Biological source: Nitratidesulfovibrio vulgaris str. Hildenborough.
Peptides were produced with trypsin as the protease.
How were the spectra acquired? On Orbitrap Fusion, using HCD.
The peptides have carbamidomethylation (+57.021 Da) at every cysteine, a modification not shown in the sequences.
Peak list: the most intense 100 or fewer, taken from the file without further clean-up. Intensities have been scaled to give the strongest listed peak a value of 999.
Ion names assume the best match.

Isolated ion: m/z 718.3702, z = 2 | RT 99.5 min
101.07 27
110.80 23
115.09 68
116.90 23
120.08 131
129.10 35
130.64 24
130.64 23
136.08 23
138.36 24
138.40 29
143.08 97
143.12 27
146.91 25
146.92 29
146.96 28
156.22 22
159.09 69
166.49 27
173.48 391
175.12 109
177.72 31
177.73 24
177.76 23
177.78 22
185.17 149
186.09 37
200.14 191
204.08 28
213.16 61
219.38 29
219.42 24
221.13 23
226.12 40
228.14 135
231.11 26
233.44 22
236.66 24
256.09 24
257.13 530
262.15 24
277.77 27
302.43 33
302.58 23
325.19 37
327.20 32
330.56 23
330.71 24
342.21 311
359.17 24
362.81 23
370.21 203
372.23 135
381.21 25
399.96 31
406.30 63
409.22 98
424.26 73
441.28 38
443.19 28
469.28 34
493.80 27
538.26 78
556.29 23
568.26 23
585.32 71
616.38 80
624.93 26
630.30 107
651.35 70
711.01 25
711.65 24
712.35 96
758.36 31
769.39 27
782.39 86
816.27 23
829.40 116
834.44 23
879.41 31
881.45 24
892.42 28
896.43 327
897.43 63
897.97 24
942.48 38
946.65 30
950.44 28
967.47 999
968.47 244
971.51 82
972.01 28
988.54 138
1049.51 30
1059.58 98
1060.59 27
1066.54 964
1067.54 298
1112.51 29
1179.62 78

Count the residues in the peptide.
Residues: 13.

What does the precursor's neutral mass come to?
Subtract 1.00728 from the m/z and multiply the result by 2: 1434.726 Da.

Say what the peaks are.
y8 at 967.47 | y9 at 1066.54 | b3 at 257.13 | y7 at 896.43 | a4 at 342.21 | y9 iso1 at 1067.54 | y8 iso1 at 968.47 | b4 at 370.21 | internal-NI-CO at 200.14 | internal-IV-CO at 185.17 | internal-NI at 228.14 | immonium F at 120.08 | y1 at 175.12 | y3 at 409.22 | b2 at 143.08 | y6 at 782.39 | y4 at 538.26 | y10 at 1179.62 | y5 at 651.35 | a2 at 115.09 | y7 iso1 at 897.43 | internal-IV at 213.16 | a5 at 441.28 | internal-AN at 186.09 | b5 at 469.28 | internal-NIV at 327.20 | y7-NH3 at 879.41 | y9-NH3 at 1049.51 | y8-NH3 at 950.44 | internal-NML at 359.17 | y2 at 262.15

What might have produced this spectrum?
AANIVANMLEFSR
Confidence: very high
Competing matches: none

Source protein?
histidine kinase (DVU_0737, Q72E42), residues 554 to 566.

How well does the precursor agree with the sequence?
The mass error is -2.1 ppm, as the calculated m/z is 718.3717.

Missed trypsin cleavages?
The peptide contains none.

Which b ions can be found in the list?
b2, b3, b4 and b5.